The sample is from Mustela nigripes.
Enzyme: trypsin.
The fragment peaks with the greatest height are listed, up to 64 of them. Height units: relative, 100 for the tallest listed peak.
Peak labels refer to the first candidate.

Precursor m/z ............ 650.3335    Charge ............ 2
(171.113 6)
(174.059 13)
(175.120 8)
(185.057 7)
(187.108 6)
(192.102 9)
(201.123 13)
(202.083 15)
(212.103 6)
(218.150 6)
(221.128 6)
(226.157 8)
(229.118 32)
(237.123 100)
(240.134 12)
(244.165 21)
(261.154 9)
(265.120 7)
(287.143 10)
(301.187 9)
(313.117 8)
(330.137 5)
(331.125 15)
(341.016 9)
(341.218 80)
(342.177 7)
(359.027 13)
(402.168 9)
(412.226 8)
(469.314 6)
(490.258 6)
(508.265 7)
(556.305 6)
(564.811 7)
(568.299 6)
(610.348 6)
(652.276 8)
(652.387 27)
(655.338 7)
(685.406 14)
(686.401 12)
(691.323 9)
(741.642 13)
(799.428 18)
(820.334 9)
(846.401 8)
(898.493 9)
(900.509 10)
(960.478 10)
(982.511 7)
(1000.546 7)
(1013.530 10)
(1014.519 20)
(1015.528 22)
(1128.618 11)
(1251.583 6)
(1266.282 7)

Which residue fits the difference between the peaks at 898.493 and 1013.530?
The residue matching the gap of 115.037 is aspartate (D), residue mass 115.027.

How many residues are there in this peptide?
11 residues long.

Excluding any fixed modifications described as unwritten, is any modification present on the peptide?
Yes, this peptide has acetylation on the N-terminus.

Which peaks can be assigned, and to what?
y2 +PK 244.17
y3 +P 341.22
y4 +K 469.31
y7 +DSQ 799.43
y8 +V 898.49
y9 +D 1013.53
b1 +(+42.01)-M 174.06
b2 +L 287.14
b3 +D 402.17
internal DSQ-H2O 313.12
internal DSQ 331.13

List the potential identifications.
(+42.01)-MLDVDSQKPPK [confident, 99%]

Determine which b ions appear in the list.
b1, b2 and b3.

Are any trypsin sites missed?
Zero missed sites.

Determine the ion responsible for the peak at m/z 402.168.
m/z 402.168 is identified as b3, representing the first 3 residues (MLD), charge 1+.

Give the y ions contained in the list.
y2, y3, y4, y7, y8 and y9.